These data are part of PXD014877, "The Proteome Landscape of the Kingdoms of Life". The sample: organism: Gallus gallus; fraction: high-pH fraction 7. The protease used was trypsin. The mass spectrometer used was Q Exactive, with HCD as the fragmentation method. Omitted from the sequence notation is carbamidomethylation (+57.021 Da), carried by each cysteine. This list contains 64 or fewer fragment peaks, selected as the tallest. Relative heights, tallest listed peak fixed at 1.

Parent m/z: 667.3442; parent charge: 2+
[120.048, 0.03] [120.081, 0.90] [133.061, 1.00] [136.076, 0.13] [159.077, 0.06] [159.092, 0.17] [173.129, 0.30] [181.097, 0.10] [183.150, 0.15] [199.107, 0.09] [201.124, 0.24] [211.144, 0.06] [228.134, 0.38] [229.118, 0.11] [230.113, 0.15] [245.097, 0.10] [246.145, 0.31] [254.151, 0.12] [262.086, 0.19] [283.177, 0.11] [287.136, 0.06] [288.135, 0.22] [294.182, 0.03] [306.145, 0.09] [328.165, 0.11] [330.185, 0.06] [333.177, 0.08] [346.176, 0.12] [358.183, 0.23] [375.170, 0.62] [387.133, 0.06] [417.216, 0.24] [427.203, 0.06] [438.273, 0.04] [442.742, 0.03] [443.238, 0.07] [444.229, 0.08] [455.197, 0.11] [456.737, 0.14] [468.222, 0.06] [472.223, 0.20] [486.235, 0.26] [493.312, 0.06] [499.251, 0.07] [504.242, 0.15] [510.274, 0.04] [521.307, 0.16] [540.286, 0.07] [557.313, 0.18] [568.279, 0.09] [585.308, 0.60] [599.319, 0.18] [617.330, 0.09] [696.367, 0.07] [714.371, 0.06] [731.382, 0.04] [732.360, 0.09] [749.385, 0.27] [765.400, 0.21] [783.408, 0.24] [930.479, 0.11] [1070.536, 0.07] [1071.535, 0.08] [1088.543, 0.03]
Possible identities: {"INM[+15.9949]PIPTFASLN": "99%"}
Modified residues: oxidation on M3
Molecular formula: C60H96N14O18S
Calculated monoisotopic mass: 1332.6748 Da
Bonds covered: 9 of 11
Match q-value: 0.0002
Termini: one end was not made by the enzyme
Annotation:
120.08,immonium F
133.06,y1
159.08,internal AS
173.13,internal SL-CO
181.10,internal PT-H2O
183.15,internal PI-CO
199.11,internal PT
201.12,internal SL
211.14,internal PI
228.13,b2
229.12,y2-NH3
245.10,internal M[+15.9949]P
246.15,y2
262.09,internal NM[+15.9949]
288.14,internal FAS-H2O
306.15,internal FAS
328.17,internal PTF-H2O
333.18,y3
346.18,internal PTF
358.18,internal M[+15.9949]PI
375.17,b3
417.22,internal PTFA
444.23,a4
455.20,b4-NH3
472.22,b4
504.24,internal PTFAS
521.31,b5-CH4SO
557.31,a5
568.28,b5-NH3
585.31,b5
617.33,internal PTFASL
732.36,y7-NH3
749.39,y7
765.40,b7-H2O
783.41,b7
930.48,b8
1070.54,b10-H2O
1071.54,b10-H2O M+1
1088.54,b10